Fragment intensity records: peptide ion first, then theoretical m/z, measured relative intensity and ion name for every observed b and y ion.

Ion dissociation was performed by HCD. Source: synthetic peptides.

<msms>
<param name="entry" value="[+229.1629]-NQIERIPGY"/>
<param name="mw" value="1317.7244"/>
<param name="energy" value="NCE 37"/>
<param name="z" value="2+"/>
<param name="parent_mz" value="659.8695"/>
<productMz>182.081 239.103 336.155 344.213 435.753 449.239 472.272 492.295 540.822 569.333 585.356 605.341 714.398 734.383 847.467 870.500 975.526 983.584</productMz>
<i>5 6 63 25 100 5 61 10 4 8 47 24 40 10 11 8 13 3</i>
<ann>"y1" "y2" "y3" "b1" "b5^2" "y4" "b2" "b6^2" "b7^2" "b8^2" "b3" "y5" "b4" "y6" "y7" "b5" "y8" "b6"</ann>
</msms>

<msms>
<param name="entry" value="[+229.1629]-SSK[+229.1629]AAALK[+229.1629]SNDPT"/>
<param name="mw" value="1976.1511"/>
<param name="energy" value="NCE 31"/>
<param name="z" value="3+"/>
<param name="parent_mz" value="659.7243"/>
<productMz>217.118 452.287 487.805 544.347 881.027</productMz>
<i>100 67 67 33 100</i>
<ann>"y2" "b5^2" "b6^2" "b7^2" "b11^2"</ann>
</msms>

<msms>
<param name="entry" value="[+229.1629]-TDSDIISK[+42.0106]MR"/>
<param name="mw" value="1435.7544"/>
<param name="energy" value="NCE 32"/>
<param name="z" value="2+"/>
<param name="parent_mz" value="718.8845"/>
<productMz>175.119 306.159 331.218 446.245 533.277 563.297 648.304 676.381 761.388 789.465 874.472 904.492 961.504 991.524 1106.551 1131.609 1262.650</productMz>
<i>57 5 15 69 9 13 100 17 42 71 37 5 18 54 17 10 13</i>
<ann>"y1" "y2" "b1" "b2" "b3" "y4" "b4" "y5" "b5" "y6" "b6" "y7" "b7" "y8" "y9" "b8" "b9"</ann>
</msms>

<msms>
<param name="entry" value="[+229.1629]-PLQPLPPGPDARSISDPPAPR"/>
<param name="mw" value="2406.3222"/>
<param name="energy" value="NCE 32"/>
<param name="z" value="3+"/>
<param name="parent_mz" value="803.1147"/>
<productMz>440.307 537.314 568.366 583.817 734.927 778.502 920.489 936.015 1241.709</productMz>
<i>4 100 12 6 1 9 2 79 3</i>
<ann>"b2" "y5" "b3" "y11^2" "b12^2" "b5" "y18^2" "b16^2" "b10"</ann>
</msms>